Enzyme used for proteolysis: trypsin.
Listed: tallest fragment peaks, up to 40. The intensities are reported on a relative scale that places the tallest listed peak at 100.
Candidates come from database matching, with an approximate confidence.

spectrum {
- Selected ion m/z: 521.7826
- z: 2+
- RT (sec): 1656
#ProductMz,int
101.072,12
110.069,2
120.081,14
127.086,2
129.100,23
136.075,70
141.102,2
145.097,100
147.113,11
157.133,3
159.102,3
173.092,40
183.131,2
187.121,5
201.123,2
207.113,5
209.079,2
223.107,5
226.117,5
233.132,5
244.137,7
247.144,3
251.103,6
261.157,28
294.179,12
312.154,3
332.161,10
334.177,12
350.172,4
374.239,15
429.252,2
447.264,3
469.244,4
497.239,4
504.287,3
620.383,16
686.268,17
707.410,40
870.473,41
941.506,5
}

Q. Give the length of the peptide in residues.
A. The peptide has 9 residues.

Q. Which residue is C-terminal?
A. K, lysine.

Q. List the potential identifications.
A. TAYSVFLNK, confident

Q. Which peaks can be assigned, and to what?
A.
F immonium	120.081
Y immonium	136.075
a2	145.097
y1	147.113
b2	173.092
int(YS-28)	223.107
int(VF)	247.144
int(YS)	251.103
y2	261.157
int(YSV-18)	332.161
int(SVF)	334.177
int(YSV)	350.172
y3	374.239
int(SVFL)	447.264
int(YSVF)	497.239
y4-17	504.287
y5	620.383
y6	707.410
y7	870.473
y8	941.506

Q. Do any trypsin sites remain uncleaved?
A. No.

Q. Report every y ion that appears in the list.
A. y1, y2, y3, y5, y6, y7 and y8.

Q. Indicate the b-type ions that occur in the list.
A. b2.